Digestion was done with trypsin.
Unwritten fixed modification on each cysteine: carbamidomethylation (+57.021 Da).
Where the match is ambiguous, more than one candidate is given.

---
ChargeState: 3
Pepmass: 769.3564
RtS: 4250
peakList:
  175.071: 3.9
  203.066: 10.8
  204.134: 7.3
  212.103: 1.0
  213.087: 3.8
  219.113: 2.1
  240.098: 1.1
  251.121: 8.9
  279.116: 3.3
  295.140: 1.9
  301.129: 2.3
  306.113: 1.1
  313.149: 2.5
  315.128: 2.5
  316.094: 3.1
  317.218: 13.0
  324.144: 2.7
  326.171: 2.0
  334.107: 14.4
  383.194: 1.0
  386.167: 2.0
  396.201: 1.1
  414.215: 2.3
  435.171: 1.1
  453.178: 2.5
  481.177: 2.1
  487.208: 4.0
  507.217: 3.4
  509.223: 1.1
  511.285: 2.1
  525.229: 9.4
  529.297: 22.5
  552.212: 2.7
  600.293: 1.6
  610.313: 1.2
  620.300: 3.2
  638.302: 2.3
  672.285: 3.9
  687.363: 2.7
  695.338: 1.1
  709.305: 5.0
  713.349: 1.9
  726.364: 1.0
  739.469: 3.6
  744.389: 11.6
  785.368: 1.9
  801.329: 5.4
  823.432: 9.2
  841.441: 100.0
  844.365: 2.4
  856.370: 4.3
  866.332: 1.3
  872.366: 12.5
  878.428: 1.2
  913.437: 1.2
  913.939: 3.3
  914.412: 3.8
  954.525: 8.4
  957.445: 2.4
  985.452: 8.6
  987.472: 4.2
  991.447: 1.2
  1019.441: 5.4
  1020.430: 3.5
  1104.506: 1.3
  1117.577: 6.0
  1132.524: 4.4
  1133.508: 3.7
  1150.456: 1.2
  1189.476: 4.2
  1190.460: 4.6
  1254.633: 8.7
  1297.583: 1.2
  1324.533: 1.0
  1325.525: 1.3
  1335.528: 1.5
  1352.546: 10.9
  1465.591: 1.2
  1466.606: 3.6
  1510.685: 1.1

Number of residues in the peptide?
Residue count: 21.

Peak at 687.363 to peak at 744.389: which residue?
The gap comes to 57.026. The residue that fits is glycine (G), residue mass 57.021.

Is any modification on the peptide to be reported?
Nope.

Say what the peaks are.
204.13 y2 +GK | 317.22 y3 +L | 529.30 y5 +PD | 687.36 y7 +GT | 744.39 y8 +G | 841.44 y9 +P | 954.53 y10 +I | 203.07 b2 +SD | 334.11 b3 +M | 481.18 b4 +F | 552.21 b5 +A | 866.33 b8 +ENA | 1189.48 b10 +WH | 1352.55 b11 +Y | 511.29 y5-H2O | 823.43 y9-H2O | 316.09 b3-H2O | 175.07 a2 | 306.11 a3 | 453.18 a4 | 1324.53 a11 | 212.10 int. PGG | 213.09 int. PD | 219.11 int. FA | 251.12 int. MF-CO | 279.12 int. MF | 301.13 int. HY | 313.15 int. PGGT | 315.13 int. AEN | 324.14 int. WH | 326.17 int. PDL | 383.19 int. PDLG | 386.17 int. AENA | 414.22 int. HYI | 487.21 int. WHY | 509.22 int. NAWH | 525.23 int. PGGTPD | 600.29 int. WHYI | 1325.53 a11 isotope

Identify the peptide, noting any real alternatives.
SDMFAENAWHYIPGGTPDLGK - 99%

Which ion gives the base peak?
m/z 841.441 is due to y9, that is, the last 9 residues (PGGTPDLGK), charge 1+.